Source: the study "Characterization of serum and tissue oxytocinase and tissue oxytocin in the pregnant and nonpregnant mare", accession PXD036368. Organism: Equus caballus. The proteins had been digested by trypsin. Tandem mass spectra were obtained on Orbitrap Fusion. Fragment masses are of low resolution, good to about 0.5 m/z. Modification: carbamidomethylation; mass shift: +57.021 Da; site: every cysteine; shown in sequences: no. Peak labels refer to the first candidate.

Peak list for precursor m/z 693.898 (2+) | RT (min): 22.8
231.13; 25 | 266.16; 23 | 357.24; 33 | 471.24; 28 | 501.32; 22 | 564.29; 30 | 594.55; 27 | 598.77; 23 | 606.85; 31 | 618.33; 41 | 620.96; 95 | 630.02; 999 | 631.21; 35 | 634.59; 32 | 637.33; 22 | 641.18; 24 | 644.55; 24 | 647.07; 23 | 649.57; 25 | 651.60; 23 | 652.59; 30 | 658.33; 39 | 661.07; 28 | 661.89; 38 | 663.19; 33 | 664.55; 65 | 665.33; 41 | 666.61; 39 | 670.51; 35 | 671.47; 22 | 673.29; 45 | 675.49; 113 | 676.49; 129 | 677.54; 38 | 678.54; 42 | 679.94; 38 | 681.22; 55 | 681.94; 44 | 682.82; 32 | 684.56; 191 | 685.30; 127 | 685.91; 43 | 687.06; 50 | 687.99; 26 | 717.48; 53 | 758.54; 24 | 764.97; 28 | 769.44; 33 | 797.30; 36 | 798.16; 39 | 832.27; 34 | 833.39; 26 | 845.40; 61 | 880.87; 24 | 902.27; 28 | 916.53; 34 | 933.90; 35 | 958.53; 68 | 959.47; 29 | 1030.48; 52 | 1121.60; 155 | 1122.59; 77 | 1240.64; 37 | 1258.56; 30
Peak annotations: 357.24 is y3 | 471.24 is y4 | 618.33 is y5 | 717.48 is y6 | 845.40 is y7 | 958.53 is y8 | 1121.60 is y9 | 1258.56 is y10 | 630.02 is y10++ | 266.16 is b2 | 769.44 is b6 | 916.53 is b7 | 1030.48 is b8 | 1240.64 is b10 | 620.96 is b10++ | 684.56 is p-H2O++ | 959.47 is y8 M+1 | 1122.59 is y9 M+1
Candidates:
#1 KHYLQVFNPIK 0.99
Chemical formula: C67H103N17O15
Bond coverage: 9 of 10
Protein match: Ceruloplasmin (CP, F6PQ46)
Protein positions: 900-910
Taxon: Equus caballus
Measured neutral mass: 1385.781 Da